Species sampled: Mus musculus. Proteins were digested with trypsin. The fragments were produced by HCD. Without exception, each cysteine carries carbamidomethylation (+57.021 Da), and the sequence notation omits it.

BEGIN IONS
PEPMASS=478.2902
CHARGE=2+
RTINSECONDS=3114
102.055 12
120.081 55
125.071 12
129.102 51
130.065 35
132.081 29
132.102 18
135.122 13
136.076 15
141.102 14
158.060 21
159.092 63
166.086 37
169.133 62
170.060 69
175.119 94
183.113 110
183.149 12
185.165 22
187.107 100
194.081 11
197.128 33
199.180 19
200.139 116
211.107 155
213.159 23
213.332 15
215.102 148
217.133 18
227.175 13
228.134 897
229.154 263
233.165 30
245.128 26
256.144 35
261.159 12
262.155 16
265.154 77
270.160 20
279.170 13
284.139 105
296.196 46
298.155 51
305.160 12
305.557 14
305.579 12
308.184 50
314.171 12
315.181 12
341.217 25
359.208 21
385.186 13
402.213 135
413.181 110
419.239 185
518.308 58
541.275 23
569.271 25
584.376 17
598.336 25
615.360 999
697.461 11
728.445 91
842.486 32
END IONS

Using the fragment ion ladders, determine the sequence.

The precursor has m/z 478.2902 and charge 2+, which gives a neutral mass of 954.566 Da.

y ions, from the C-terminus, starting at water plus a proton (19.018):
y1 175.119: +156.101 = R
y3 419.239: +244.120 = possibly F + P, or L/I + M
y4 518.308: +99.069 = V
y5 615.360: +97.052 = P
y6 728.445: +113.085 = L/I
y7 842.486: +114.041 = N
Taking the last y ion from MH+ leaves 113.09 = L/I

Take a proton (1.007) as the start and read the b series from the N-terminus:
b2 228.134: +227.127 = possibly A + R, or L/I + N, or Q + V
b3 341.217: +113.083 = L/I

Sequence with mass gaps: LNLPV<244.120>R. Each L may be isoleucine.

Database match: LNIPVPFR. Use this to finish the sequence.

Gap 244.120 -> PF (244.121)
Calculated mass 954.565 Da; observed 954.566 Da.

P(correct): 99%
Peaks accounted for:
y1: 175.119
y3: 419.239
y4: 518.308
y5: 615.360
y5²⁺: 308.184
y6: 728.445
y7: 842.486
b2: 228.134
b3: 341.217
y2-NH3: 305.160
y3-NH3: 402.213
y5-NH3: 598.336
b2-NH3: 211.107
a2: 200.139
internal-PV-CO: 169.133
internal-PV: 197.128
internal-PF-CO: 217.133
internal-PF: 245.128
Imm-F: 120.081